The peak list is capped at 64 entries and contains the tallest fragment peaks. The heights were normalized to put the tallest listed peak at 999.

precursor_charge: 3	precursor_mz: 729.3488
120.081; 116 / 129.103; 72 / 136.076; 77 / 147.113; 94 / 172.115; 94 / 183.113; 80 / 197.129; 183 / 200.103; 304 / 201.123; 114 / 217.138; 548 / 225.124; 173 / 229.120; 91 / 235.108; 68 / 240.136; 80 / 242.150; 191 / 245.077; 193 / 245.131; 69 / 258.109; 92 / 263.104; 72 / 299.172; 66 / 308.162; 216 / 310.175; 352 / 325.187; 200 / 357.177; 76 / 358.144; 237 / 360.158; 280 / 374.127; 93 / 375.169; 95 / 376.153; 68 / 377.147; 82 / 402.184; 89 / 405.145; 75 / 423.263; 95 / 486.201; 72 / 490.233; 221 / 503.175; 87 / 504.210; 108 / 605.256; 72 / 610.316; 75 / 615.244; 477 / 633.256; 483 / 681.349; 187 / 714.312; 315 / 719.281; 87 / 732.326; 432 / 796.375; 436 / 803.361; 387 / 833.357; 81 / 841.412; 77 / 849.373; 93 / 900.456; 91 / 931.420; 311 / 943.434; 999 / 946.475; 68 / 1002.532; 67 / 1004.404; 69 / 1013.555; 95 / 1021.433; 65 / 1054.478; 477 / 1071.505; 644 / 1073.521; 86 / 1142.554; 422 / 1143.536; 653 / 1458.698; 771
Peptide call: EVM[Oxidation]QEVAQLAQFDEELYK
Estimated probability: 99%
PTMs: oxidation on M3
Formula: C96H148N22O34S
Precursor error: -0.2 ppm
Share of listed intensity explained: 63%
Cleavages seen: 15 of 17
Measured neutral mass: 2185.025 Da
Residues the ladder does not order: E1-V2
What each peak is:
- y7, 943.434
- y8, 1071.505
- b5, 633.256
- b5-H2O, 615.244
- y8-NH3, 1054.478
- y6, 796.375
- b6, 732.326
- y9, 1142.554
- b7, 803.361
- y2, 310.175
- b6-H2O, 714.312
- b8, 931.420
- int(AQ), 200.103
- b3-H2O, 358.144
- int(DE), 245.077
- int(QL), 242.150
- y5, 681.349
- immonium F, 120.081
- a2, 201.123
- b4, 504.210
- y3, 423.263
- int(VM[Oxidation]Q), 375.169
- y1, 147.113
- int(QE), 258.109
- b2, 229.120
- immonium Y, 136.076
- int(QEV), 357.177
- int(M[Oxidation]QE), 405.145
- int(FD), 263.104
- b4-H2O, 486.201
- y1-H2O, 129.103
- a5, 605.256
- b3, 376.153
- int(FD-CO), 235.108
- int(VAQ), 299.172

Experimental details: The study's record names Spodoptera frugiperda and Trichoplusia ni. The sample: strain: High Five; material: cells; extract: tryptic peptides, high pH reversed-phase prefractionated; method: MaxQuant Andromeda peak list, HCD FTMS. Peptides were produced with trypsin as the protease. The software merged each recognised isotope cluster into one peak at charge 1.